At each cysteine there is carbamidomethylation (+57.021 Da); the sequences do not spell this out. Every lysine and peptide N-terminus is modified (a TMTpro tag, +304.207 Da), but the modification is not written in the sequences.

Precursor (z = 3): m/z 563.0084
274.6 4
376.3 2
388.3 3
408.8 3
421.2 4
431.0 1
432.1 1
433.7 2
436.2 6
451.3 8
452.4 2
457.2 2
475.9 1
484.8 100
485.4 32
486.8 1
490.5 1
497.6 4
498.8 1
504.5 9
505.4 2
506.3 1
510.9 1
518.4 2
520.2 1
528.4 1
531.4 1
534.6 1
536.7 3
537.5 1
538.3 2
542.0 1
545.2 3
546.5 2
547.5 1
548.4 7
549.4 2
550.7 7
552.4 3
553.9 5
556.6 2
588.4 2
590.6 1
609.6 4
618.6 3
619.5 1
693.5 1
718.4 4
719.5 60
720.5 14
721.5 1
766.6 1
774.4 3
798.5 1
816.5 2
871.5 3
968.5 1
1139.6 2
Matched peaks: y2²⁺ at 274.6; b5²⁺ at 408.8; y5²⁺ at 436.2; y1 at 451.3; y1 13C at 452.4; y6²⁺ at 484.8; y2 at 548.4; y2 13C at 549.4; b3 at 588.4; b4 at 719.5; b4 13C at 720.5; y4 at 774.4; b5 at 816.5; y5 at 871.5; b8 at 1139.6
Ranked matches:
#1 LGLMPPPEPK (99%)
Molecular formula: C66[13C]14H133N13[15N]4O19S; Calculated mass: 1686.0035 Da; Mass error: -0.1 ppm; Cleavages seen: 6 of 9; Organism: Homo sapiens; Measured neutral mass: 1686.003 Da

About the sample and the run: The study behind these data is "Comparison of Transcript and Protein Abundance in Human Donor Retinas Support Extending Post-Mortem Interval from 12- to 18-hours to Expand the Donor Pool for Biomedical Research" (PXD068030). Species: Homo sapiens. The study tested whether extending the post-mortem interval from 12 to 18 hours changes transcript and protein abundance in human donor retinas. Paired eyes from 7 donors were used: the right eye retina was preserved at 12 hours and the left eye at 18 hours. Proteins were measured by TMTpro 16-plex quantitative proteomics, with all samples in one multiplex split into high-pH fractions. Experimental condition: material: retina (macular punch inferior to fovea); mixed in multiplex: post-mortem interval 12 h and 18 h, 7 donors; fraction: high pH fraction 32% acetonitrile. The proteins had been digested by trypsin. How were the spectra acquired? On Orbitrap Eclipse, using CID. Fragments were measured at unit resolution, so match them within 0.5 m/z.